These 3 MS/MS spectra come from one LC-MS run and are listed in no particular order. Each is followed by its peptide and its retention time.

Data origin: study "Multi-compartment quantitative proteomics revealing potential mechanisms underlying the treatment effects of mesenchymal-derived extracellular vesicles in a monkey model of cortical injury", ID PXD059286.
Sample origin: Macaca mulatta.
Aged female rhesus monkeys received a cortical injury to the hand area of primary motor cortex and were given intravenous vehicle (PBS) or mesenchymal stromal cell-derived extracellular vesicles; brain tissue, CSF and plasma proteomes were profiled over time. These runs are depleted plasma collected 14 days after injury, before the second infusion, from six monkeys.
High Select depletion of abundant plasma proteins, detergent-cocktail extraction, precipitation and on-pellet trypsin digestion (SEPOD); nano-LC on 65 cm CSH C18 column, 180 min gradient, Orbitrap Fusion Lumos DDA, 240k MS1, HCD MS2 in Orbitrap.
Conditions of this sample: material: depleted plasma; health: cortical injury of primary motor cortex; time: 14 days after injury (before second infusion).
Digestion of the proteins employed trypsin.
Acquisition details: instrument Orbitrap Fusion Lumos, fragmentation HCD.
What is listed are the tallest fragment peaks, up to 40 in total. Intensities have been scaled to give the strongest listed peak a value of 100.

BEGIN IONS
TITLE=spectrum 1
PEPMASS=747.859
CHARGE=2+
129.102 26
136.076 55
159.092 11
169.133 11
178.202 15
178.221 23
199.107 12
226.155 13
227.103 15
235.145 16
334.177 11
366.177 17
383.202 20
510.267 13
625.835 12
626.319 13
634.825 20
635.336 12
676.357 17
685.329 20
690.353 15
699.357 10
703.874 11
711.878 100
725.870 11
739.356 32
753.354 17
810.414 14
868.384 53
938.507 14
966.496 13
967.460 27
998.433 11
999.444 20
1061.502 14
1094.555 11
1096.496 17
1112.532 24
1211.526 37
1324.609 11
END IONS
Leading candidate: GLIDEVN(+0.98)QDFTSR
Probability: 98%
Assigned peaks:
mz,ion
510.267,y4
739.356,precursor-NH3++
753.354,y6
868.384,y7
967.460,y8
1096.496,y9
1211.526,y10
1324.609,y11
RT (min): 81.1

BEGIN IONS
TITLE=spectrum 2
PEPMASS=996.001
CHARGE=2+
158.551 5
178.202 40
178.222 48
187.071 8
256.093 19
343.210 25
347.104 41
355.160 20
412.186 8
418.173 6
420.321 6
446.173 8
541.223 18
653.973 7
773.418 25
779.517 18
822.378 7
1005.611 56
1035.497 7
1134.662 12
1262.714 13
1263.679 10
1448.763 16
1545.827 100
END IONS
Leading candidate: GEC(+57.02)VPGEQEPEPILIPRA
Probability: 99%
Assigned peaks:
mz,ion
187.071,b2
343.210,y3
347.104,b3
355.160,int QEP
412.186,int PGEQ
446.173,b4
541.223,int PGEQE
773.418,y14++
779.517,y7
1005.611,y9
1134.662,y10
1262.714,y11
1448.763,y13
1545.827,y14
RT (min): 96.7

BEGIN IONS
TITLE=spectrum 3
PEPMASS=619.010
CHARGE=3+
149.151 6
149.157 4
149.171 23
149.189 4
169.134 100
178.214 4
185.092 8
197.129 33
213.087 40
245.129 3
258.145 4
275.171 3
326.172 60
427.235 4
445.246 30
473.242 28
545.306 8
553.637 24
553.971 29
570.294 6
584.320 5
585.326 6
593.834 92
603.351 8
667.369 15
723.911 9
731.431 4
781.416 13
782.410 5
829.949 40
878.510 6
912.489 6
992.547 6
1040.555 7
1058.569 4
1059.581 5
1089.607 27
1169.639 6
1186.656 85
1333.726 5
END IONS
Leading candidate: PVPDLFPPNFKSQLQK
Probability: 98%
Assigned peaks:
mz,ion
169.134,a2
185.092,int PD-CO
197.129,b2
213.087,int PD
245.129,int FP
258.145,y2-NH3
275.171,y2
326.172,int PDL
473.242,int PDLF
545.306,y9++
553.637,y14+++
553.971,y14+++ M+1
570.294,int PDLFP
584.320,int PPNFK
593.834,y10++
603.351,y5
667.369,y11++
723.911,y12++
731.431,y6
781.416,y13++
782.410,b14-NH3++
829.949,y14++
878.510,y7
992.547,y8
1089.607,y9
1169.639,y10-NH3
1186.656,y10
1333.726,y11
RT (min): 113.1